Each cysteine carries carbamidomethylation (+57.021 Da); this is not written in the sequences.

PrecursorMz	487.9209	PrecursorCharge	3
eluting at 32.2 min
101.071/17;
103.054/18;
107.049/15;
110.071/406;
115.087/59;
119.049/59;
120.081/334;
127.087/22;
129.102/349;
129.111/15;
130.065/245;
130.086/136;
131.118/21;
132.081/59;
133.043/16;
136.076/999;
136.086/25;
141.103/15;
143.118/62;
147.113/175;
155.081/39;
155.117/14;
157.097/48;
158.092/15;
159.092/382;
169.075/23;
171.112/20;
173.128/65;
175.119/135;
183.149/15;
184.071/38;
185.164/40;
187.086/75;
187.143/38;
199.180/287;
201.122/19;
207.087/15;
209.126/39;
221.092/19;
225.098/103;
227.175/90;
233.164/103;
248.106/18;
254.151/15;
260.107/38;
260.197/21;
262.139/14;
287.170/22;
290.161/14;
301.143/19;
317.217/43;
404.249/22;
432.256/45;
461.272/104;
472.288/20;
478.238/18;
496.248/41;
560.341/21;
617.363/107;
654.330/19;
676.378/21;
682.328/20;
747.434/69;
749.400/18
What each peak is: 147.113 -> y1+ | 260.197 -> y2+ | 317.217 -> y3+ | 404.249 -> y4+ | 461.272 -> y5+ | 560.341 -> y6+ | 617.363 -> y7+ | 225.098 -> b2+ | 496.248 -> b5+ | 682.328 -> b6+ | 129.102 -> y1-H2O+ | 130.086 -> y1-NH3+ | 654.330 -> y13-NH3++ | 207.087 -> b2-H2O+ | 478.238 -> b5-H2O+ | 143.118 -> int. GL-CO | 157.097 -> int. GV | 171.112 -> int. GL | 173.128 -> int. SI-CO | 201.122 -> int. SI | 221.092 -> int. YG | 110.071 -> imm. H | 136.076 -> imm. Y | 159.092 -> imm. W
Shortlist:
1. HSITGWYGVGSGLK, probability 0.99
Mods: none | Theoretical neutral mass: 1460.7412 Da | Precursor error: -0.2 ppm | Share of listed intensity explained: 60% | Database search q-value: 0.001 | Residues the ladder does not order: H1-S2, I3-G5

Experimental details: Sample details: organism: bioreactor microbial community (Methylocystis, Pseudoxanthomonas, Meiothermus); treatment: methane with selenate as electron acceptor. Digestion: trypsin. The peptide ions were fragmented by HCD; the mass spectrometer was Q Exactive Plus.